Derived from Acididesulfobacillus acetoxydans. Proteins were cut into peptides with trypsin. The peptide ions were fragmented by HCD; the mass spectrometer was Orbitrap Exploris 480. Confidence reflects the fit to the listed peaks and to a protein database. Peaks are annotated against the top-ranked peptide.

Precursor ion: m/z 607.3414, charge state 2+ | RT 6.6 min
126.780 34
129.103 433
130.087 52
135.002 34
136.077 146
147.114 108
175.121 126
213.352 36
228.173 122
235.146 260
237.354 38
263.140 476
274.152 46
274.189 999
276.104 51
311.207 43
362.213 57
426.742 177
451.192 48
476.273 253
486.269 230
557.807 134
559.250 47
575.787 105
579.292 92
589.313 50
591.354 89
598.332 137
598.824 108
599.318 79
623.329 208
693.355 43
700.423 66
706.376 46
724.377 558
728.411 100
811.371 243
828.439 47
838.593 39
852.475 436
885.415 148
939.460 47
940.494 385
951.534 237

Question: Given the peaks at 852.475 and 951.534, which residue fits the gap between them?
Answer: Gap: 99.059 | Match: valine (V) | Residue mass: 99.068

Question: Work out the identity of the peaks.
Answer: Y immonium = 136.08; y1 = 175.12; internal VK = 228.17; a2 = 235.15; b2 = 263.14; y2 = 274.19; b3 = 362.21; y7^2 = 426.74; y8^2 = 476.27; y4 = 486.27; y9^2 = 557.81; b5 = 591.35; precursor-H2O^2 = 598.33; precursor-NH3^2 = 598.82; y5 = 623.33; a6 = 700.42; y6 = 724.38; b6 = 728.41; y7 = 852.48; b8 = 940.49; y8 = 951.53

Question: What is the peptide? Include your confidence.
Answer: VYVKTHPDVR (0.99)

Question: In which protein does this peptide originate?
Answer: Molybdate-binding periplasmic protein (DEACI_0084, A0A8S0WDQ9), residues 70 to 79.

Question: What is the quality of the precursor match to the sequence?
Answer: A theoretical m/z of 607.3380 puts the error at +5.5 ppm.